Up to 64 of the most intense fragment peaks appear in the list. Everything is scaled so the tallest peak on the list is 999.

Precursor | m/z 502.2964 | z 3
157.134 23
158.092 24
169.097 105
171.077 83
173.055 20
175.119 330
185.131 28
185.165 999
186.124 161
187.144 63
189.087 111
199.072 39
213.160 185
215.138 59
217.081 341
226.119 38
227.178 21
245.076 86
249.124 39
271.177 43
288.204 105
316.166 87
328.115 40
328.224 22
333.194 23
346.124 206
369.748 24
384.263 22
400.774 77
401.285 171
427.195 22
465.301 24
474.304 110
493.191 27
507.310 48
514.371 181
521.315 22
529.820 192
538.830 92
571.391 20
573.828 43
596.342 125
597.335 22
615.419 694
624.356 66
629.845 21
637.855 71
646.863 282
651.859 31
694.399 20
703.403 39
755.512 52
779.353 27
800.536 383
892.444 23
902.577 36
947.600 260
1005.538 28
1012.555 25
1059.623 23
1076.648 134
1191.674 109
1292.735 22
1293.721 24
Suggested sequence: VITDEFK[Carbamidomethyl]TLLIR (90%)
PTMs: carbamidomethylation on K7 | Elemental formula: C69H117N17O20 | Calculated mass: 1503.8661 Da | Precursor mass error: +0.9 ppm | Share of listed intensity explained: 84% | Bonds covered: 11 of 11 | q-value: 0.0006 | Source protein: ABC-type transporter, auxilary periplasmic component involved in toluene tolerance (ttg2D, Q1LI99) | Position in protein: 95-106 | Taxon: Cupriavidus metallidurans | Order not fixed by the main ion series: none
Assignments: 158.092 -> y1-NH3; 175.119 -> y1; 185.165 -> a2; 187.144 -> int(IT-CO); 189.087 -> int(TD-CO); 199.072 -> int(TD-H2O); 213.160 -> b2; 215.138 -> int(IT); 217.081 -> int(TD); 227.178 -> int(LL); 245.076 -> int(DE); 271.177 -> y2-NH3; 288.204 -> y2; 328.115 -> int(TDE-H2O); 328.224 -> int(TLL); 333.194 -> int(FK[Carbamidomethyl]); 346.124 -> int(TDE); 384.263 -> y3-NH3; 400.774 -> y6 2+; 401.285 -> y3; 465.301 -> y7-H2O 2+; 474.304 -> y7 2+; 493.191 -> int(TDEF); 514.371 -> y4; 529.820 -> y8-H2O 2+; 538.830 -> y8 2+; 596.342 -> y9 2+; 615.419 -> y5; 637.855 -> y10-H2O 2+; 646.863 -> y10 2+; 694.399 -> y11-H2O 2+; 703.403 -> y11 2+; 800.536 -> y6; 947.600 -> y7; 1059.623 -> y8-NH3; 1076.648 -> y8; 1191.674 -> y9; 1292.735 -> y10

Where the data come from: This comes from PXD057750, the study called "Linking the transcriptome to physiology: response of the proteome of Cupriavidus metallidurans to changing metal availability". Organism of origin: Cupriavidus metallidurans CH34. The enzyme used for digestion was trypsin. Mass spectrometer: Orbitrap Exploris 480. Fragmentation method: HCD.